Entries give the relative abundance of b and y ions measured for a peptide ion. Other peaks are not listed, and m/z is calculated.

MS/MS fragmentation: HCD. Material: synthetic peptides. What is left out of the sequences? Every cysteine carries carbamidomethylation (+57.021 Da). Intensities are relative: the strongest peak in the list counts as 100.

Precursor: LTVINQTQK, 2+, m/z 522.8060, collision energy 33
147.113	70	y1
215.139	40	b2
275.171	60	y2
376.219	25	y3
504.278	15	y4
618.321	85	y5
731.405	100	y6
830.473	90	y7
931.521	35	y8

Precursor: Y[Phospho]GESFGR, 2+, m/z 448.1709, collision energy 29
175.119	8	y1
232.140	43	y2
301.058	37	b2
379.209	41	y3
430.101	9	b3
466.241	100	y4
517.133	3	b4
595.283	37	y5
652.305	64	y6

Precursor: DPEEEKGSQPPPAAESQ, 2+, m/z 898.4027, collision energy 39
147.076	71	y1
213.087	39	b2
234.108	92	y2
342.130	57	b3
363.151	4	y3
434.188	3	y4
471.172	46	b4
500.715	3	b9 2+
505.225	2	y5
549.241	9	b10 2+
597.767	4	b11 2+
600.215	34	b5
602.278	35	y6
646.294	2	b12 2+
663.320	2	y13 2+
699.331	100	y7
728.310	7	b6
785.331	10	b7
796.384	68	y8
825.368	4	b16 2+
872.363	8	b8
1000.422	17	b9
1097.475	4	b10

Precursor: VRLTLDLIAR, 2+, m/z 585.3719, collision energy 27
175.119	32	y1
246.156	4	y2
256.177	15	b2
359.240	2	y3
369.261	3	b3
406.255	2	b7 2+
462.797	3	b8 2+
470.309	2	b4
472.324	100	y4
535.838	4	y9 2+
583.393	3	b5
587.351	9	y5
698.420	100	b6
700.435	5	y6
801.483	11	y7
811.504	13	b7
914.567	32	y8
924.588	14	b8
995.625	21	b9

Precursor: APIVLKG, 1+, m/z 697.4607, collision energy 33
169.097	16	b2
204.134	19	y2
282.181	52	b3
317.218	25	y3
381.250	100	b4
416.287	19	y4
494.334	60	b5
622.429	16	b6
626.424	7	y6

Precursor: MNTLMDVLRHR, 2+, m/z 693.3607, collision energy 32
175.119	100	y1
246.091	34	b2
312.178	32	y2
340.719	84	y5 2+
347.138	47	b3
398.233	6	y6 2+
460.222	11	b4
463.753	6	y7 2+
468.279	4	y3
520.295	9	y8 2+
570.819	21	y9 2+
581.363	5	y4
627.840	15	y10 2+
680.431	30	y5
706.290	9	b6
795.458	10	y6
926.499	15	y7
1039.583	4	y8
1074.543	27	b9
1140.631	4	y9
1211.602	38	b10

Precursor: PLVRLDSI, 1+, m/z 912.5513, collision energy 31
211.144	11	b2
310.213	5	b3
466.314	20	b4
579.398	5	b5
603.346	4	y5
694.425	100	b6
702.414	3	y6
781.457	12	b7

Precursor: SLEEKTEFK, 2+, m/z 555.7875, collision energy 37
147.113	58	y1
201.123	100	b2
294.181	89	y2
326.687	3	y5 2+
330.166	19	b3
391.208	3	y6 2+
423.224	20	y3
455.729	7	y7 2+
459.209	8	b4
512.271	15	y8 2+
524.271	66	y4
587.304	4	b5
652.366	46	y5
688.351	8	b6
781.409	57	y6
817.394	8	b7
910.452	96	y7
964.462	2	b8
1023.536	3	y8

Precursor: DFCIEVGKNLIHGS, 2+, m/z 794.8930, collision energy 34
106.050	5	y1
163.071	2	y2
263.103	26	b2
300.130	100	y3
413.214	11	y4
423.133	97	b3
536.217	14	b4
583.830	6	y11 2+
640.341	12	y6
663.845	11	y12 2+
665.260	19	b5
713.861	3	b12 2+
742.372	4	b13 2+
764.328	6	b6
768.436	8	y7
825.458	41	y8
924.526	22	y9
1053.569	27	y10
1063.488	9	b9
1166.653	14	y11
1176.572	10	b10
1289.656	6	b11
1326.683	5	y12

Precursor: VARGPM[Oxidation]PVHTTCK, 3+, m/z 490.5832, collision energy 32
147.113	16	y1
171.113	6	b2
241.148	8	b5 2+
307.143	22	y2
314.665	33	b6 2+
323.652	45	y5 2+
327.214	5	b3
363.192	20	b7 2+
384.235	6	b4
408.191	26	y3
412.726	9	b8 2+
421.713	16	y7 2+
481.255	12	b9 2+
509.239	53	y4
531.779	7	b10 2+
572.268	6	y10 2+
582.303	7	b11 2+
628.324	97	b6
646.298	100	y5
662.318	6	b12 2+
685.837	18	y12 2+
745.366	12	y6
824.445	20	b8
842.419	38	y7